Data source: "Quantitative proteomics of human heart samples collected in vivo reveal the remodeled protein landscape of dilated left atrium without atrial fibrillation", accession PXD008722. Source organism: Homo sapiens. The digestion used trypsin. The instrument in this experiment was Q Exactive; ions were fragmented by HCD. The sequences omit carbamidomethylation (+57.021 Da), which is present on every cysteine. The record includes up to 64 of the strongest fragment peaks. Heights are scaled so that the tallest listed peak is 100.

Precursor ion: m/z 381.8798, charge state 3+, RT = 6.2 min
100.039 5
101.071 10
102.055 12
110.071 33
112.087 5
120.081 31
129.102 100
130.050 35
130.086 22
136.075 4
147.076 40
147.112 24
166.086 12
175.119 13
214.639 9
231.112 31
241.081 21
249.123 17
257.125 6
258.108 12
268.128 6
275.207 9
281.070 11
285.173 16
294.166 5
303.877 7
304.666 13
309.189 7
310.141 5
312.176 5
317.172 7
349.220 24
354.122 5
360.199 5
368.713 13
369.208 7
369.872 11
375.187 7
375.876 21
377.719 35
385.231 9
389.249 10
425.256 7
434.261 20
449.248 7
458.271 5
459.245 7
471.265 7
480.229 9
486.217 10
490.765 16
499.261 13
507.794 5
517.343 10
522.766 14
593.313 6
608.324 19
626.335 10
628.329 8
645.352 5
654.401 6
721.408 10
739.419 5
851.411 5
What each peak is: 102.06 (a1) | 110.07 (Imm-H) | 112.09 (Imm-R-NH3) | 120.08 (Imm-F) | 129.10 (y1-H2O) | 130.09 (y1-NH3) | 147.11 (y1) | 249.12 (a2) | 275.21 (y2) | 309.19 (y5(2+)) | 368.71 (y6-H2O(2+)) | 369.21 (y6-NH3(2+)) | 375.88 (p-H2O(3+)) | 377.72 (y6(2+)) | 425.26 (y7-H2O(2+)) | 434.26 (y7(2+)) | 471.27 (RGEK internal) | 480.23 (HRGE internal) | 499.26 (b8(2+)) | 507.79 (y8(2+)) | 851.41 (b7-H2O)
Hits:
1) EFLHRGEKK - 0.99
PTMs: none
Elemental formula: C51H82N16O14
Protein: Serine protease HTRA2, mitochondrial (HTRA2, O43464)
Protein positions: 340-348
Protein's organism: Homo sapiens
Observed mass: 1142.618 Da